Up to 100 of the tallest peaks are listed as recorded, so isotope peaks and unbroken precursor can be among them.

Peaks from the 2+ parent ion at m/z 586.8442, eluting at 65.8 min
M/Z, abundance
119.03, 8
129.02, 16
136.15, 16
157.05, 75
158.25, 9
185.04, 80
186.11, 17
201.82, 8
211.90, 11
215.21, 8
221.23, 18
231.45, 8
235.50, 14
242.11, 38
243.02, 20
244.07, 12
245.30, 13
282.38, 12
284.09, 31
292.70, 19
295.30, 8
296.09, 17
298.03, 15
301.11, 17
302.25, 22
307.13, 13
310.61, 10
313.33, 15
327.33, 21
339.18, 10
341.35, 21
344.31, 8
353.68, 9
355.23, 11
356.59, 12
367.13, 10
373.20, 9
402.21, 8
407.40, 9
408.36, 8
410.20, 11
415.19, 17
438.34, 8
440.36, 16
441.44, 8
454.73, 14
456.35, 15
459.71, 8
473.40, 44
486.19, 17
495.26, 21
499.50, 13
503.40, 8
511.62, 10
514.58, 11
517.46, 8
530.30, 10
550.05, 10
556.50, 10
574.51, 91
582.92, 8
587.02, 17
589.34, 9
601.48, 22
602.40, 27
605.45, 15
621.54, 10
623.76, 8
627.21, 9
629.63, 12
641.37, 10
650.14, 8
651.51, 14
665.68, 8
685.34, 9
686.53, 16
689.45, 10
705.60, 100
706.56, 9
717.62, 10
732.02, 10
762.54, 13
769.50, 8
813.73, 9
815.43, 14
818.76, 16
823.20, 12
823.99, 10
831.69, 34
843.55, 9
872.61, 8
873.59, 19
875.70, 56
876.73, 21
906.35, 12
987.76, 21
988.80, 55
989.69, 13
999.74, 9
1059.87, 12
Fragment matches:
| m/z | ion |
|---|---|
| 157.05 | a2 or y1-H2O |
| 185.04 | b2 |
| 327.33 | a4 |
| 344.31 | y6-H2O(2+) |
| 355.23 | b4 |
| 402.21 | y3 |
| 473.40 | y4 |
| 574.51 | y5 |
| 705.60 | y6 |
| 706.56 | y6 isotope |
| 818.76 | y7 |
| 875.70 | y8 |
| 876.73 | y8 isotope |
| 988.80 | y9 |
| 989.69 | y9 isotope |
| 1059.87 | y10 |
Best hit: IALGLMTAQVR (99%)
Modifications: none | Molecular formula: C51H93N15O14S | Theoretical neutral mass: 1171.6747 Da | Precursor error: -0.7 ppm | Bonds covered: 8 of 10 | Organism: Methylorubrum extorquens | Observed mass: 1171.674 Da | Order taken from the database: Q9-R11

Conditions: organism=Methylorubrum extorquens PA1. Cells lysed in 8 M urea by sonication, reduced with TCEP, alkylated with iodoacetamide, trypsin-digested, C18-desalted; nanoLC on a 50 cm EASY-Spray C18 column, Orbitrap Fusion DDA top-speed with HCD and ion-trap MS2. Conditions of this sample: strain: PA1; material: bacterial cells. Protein cleavage by trypsin. Spectra from Orbitrap Fusion, fragmentation method HCD. The fragment scans are low resolution (about ±0.5 m/z).